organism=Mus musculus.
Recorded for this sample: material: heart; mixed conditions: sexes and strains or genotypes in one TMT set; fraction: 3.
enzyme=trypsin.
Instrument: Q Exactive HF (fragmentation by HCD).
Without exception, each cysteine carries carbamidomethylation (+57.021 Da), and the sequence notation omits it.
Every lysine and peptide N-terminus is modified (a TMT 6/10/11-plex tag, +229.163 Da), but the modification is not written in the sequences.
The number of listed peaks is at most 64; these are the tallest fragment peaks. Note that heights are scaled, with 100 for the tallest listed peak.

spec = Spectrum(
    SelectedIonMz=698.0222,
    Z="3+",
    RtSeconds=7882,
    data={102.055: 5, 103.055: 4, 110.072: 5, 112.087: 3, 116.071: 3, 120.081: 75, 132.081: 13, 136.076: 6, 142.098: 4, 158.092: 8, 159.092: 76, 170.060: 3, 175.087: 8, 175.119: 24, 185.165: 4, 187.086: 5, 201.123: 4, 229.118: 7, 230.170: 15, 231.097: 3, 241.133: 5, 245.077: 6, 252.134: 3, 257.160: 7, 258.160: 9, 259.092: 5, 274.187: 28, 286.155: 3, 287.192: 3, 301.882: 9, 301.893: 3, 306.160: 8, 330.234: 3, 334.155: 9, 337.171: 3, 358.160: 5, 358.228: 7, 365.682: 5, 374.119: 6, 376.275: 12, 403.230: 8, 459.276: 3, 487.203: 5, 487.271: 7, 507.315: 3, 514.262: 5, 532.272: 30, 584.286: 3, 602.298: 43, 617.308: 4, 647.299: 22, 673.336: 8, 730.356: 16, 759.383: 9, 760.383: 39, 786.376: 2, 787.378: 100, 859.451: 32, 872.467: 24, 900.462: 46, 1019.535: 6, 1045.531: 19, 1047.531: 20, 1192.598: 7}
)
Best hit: GAEDAGGLFWVLDEEVR, probability 99%
PTMs: only the fixed ones
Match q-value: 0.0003
Protein: Myosin XVIIIb (Myo18b, E9PV66)
Protein positions: 1068-1084
Protein's organism: Mus musculus
Residues whose order the peaks leave open: none
Fragment annotation: 102.055 imm. E | 112.087 imm. R-NH3 | 120.081 imm. F | 158.092 y1-NH3 | 159.092 imm. W | 175.119 y1 | 201.123 int(LD-CO) | 229.118 int(LD) | 230.170 cleaved tag | 231.097 int(EE-CO) | 245.077 int(ED) | 257.160 y2-NH3 | 258.160 int(WV-CO) | 259.092 int(EE) | 274.187 y2 | 286.155 int(WV) | 287.192 b1 | 306.160 int(FW-CO) | 330.234 a2 | 334.155 int(FW) | 358.160 int(LDE) | 358.228 b2 | 374.119 int(DEE) | 403.230 y3 | 459.276 a3 | 487.203 int(LDEE) | 487.271 b3 | 514.262 y4-H2O | 532.272 y4 | 584.286 b4-H2O | 602.298 b4 | 647.299 y5 | 673.336 b5 | 730.356 b6 | 759.383 a7 | 760.383 y6 | 787.378 b7 | 859.451 y7 | 872.467 a8 | 900.462 b8 | 1019.535 a9 | 1045.531 y8 | 1047.531 b9 | 1192.598 y9